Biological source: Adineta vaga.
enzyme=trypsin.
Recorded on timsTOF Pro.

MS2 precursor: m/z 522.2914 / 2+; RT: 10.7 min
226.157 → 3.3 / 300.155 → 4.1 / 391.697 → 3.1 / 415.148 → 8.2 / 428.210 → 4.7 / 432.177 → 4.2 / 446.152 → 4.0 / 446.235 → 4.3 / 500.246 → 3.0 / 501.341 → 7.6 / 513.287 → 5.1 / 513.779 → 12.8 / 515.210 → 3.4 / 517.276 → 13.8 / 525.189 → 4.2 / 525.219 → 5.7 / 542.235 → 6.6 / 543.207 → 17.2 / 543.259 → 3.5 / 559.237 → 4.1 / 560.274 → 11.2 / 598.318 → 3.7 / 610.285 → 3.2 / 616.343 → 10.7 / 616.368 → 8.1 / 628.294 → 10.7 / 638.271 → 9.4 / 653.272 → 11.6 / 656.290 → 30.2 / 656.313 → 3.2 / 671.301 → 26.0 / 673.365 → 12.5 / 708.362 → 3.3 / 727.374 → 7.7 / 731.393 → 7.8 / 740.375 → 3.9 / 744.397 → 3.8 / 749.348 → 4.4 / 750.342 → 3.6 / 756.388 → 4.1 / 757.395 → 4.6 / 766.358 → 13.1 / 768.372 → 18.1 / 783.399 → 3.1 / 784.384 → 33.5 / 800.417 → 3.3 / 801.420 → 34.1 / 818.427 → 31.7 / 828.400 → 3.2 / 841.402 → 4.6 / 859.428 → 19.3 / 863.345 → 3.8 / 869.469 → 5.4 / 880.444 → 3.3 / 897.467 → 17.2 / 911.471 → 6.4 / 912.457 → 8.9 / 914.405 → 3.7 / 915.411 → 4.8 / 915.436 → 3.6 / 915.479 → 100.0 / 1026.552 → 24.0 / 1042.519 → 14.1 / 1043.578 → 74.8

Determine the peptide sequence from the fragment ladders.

Precursor m/z = 522.2914, charge = 2+, neutral mass = 1042.568 Da.

The y series is read from the C-terminus and starts from water plus a proton (19.018):
y? 501.341: +482.323 = an unresolved gap
y? 616.368: +115.027 = D
y? 731.393: +115.025 = D
y? 818.427: +87.034 = S
y? 915.479: +97.052 = P
From the last y ion up to MH+: 128.10 = K

From a start of one proton (1.007), the b ions read from the N-terminal end:
b2 226.157: +225.150 = a gap that fits K + P (order open)
b4 428.210: +202.053 = a gap that fits D + S (order open)
b6 671.301: +243.091 = a gap that fits D + Q, or E + N, or G + W (order open)
b7 784.384: +113.083 = L/I
b8 897.467: +113.083 = L/I
What is left from the last b ion to MH+ less water: 128.10 = K

b 671.301 plus y 501.341 differs from the neutral mass plus two protons by 128.06 = Q

Result: KPSDDQLLK, 1042.566 Da (calculated). These steps cannot tell L from I.

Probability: 0.99
Labelled peaks: y8 = 915.479, precursor = 1043.578, b7 = 784.384, y7 = 818.427, internal PSDDQL = 656.290, b6 = 671.301, b8 = 897.467, internal PSDDQ = 543.207, precursor-NH3 2+ = 513.779, internal PSDD = 415.148, y5 = 616.368, y6 = 731.393, y4 = 501.341, a8 = 869.469, precursor-H2O 2+ = 513.287, b4 = 428.210, a7 = 756.388, internal SDDQ = 446.152, b8-NH3 = 880.444, b2 = 226.157, y7-H2O = 800.417
Probable co-eluting peptide: AIDQVANQGK (2+), giving b3 = 300.155, y4 = 446.235, y5 = 517.276, b6 = 598.318, y6 = 616.343, y7 = 744.397, y8 = 859.428